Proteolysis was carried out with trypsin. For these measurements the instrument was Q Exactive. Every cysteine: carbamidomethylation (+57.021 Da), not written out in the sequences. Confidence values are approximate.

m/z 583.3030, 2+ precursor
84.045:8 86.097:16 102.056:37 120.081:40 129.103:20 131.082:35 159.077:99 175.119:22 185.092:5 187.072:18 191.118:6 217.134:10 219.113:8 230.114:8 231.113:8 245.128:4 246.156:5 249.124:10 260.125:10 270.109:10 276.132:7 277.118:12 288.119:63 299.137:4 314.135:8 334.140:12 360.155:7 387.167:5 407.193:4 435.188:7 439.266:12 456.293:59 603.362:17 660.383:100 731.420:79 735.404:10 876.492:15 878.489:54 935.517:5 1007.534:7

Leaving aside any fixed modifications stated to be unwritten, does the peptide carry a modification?
The answer is no.

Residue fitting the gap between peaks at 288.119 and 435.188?
For a gap of 147.069, the match is phenylalanine (F), with residue mass 147.068.

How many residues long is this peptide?
The peptide is 11 residues long.

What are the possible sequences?
TGEFAGFPLAR
Assignment confidence: 0.99
Other possibilities: none found

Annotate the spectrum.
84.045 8 immonium E-H2O
86.097 16 immonium L/I
102.056 37 immonium E
120.081 40 immonium F
129.103 20 n/a
131.082 35 a2
159.077 99 b2
175.119 22 y1
185.092 5 n/a
187.072 18 int(GE)
191.118 6 int(FA-CO)
217.134 10 int(FP-CO)
219.113 8 int(FA)
230.114 8 n/a
231.113 8 n/a
245.128 4 int(FP)
246.156 5 y2
249.124 10 int(EF-CO)
260.125 10 a3
270.109 10 b3-H2O
276.132 7 int(FAG)
277.118 12 int(EF)
288.119 63 b3
299.137 4 n/a
314.135 8 n/a
334.140 12 int(GEF)
360.155 7 n/a
387.167 5 n/a
407.193 4 a4
435.188 7 b4
439.266 12 y4-NH3
456.293 59 y4
603.362 17 y5
660.383 100 y6
731.420 79 y7
735.404 10 n/a
876.492 15 n/a
878.489 54 y8
935.517 5 n/a
1007.534 7 y9

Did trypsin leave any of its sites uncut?
No site was missed.

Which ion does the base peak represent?
The ion y6 accounts for m/z 660.383: the last 6 residues (GFPLAR), charge 1+.

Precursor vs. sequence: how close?
Theoretical m/z = 583.3037, thus error = -1.1 ppm.

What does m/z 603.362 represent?
You are looking at y5 at m/z 603.362, which corresponds to the last 5 residues (FPLAR), charge 1+.